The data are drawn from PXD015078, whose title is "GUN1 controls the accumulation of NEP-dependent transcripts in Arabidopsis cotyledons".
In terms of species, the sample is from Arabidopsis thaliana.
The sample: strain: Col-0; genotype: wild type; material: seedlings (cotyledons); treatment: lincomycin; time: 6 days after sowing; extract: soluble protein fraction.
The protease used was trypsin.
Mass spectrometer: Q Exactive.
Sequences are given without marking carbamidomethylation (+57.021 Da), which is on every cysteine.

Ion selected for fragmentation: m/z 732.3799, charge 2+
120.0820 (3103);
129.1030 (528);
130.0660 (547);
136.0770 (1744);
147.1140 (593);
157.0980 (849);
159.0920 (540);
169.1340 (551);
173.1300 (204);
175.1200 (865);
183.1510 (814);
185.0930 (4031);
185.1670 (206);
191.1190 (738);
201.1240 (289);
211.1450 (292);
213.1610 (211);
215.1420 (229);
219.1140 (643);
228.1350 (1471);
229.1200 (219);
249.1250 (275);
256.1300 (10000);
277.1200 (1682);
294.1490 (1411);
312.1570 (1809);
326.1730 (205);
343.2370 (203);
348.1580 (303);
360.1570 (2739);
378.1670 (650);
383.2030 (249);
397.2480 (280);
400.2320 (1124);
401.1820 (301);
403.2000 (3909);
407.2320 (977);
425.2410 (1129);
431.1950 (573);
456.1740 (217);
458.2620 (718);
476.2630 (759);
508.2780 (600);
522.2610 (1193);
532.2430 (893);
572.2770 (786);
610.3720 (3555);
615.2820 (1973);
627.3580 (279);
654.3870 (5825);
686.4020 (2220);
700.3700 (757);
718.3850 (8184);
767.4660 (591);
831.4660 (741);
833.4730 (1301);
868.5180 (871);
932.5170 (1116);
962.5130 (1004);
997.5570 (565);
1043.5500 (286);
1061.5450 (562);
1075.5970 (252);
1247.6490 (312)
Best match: (+27.99)-GVAFETIPVDLM(+15.99)K
Confidence: 0.90
Next best: nothing close
Modified residues: formylation on the N-terminus and oxidation on M12; Formula: C66H106N14O21S; Calculated monoisotopic mass: 1462.7378 Da; Precursor error: +5.1 ppm; Matched intensity: 77%; Bond coverage: 10 of 12; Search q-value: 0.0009
Ion assignments: b3 at 256.1300; y6 at 718.3850; y6-64 at 654.3870; b2 at 185.0930; b4 at 403.2000; imm F at 120.0820; int. FET-18 at 360.1570; b6-18 at 615.2820; int. PVD at 312.1570; y2-17 at 277.1200; a3 at 228.1350; y2 at 294.1490; y4 at 522.2610; int. IPVD at 425.2410; y8 at 932.5170; y3 at 407.2320; b5 at 532.2430; y8-64 at 868.5180; a2 at 157.0980; int. IP-28 at 183.1510; int. PVDLM(+15.99) at 572.2770; y6-18 at 700.3700; y7 at 831.4660; int. AF-28 at 191.1190; y4-64 at 458.2620; int. FET at 378.1670; int. AF at 219.1140; y1 at 147.1140; y7-64 at 767.4660; y9-64 at 997.5570; y1-18 at 129.1030; int. AFE at 348.1580; int. IP at 211.1450; int. DL-28 at 201.1240; y9-18 at 1043.5500; int. TI at 215.1420; int. DL at 229.1200; y3-64 at 343.2370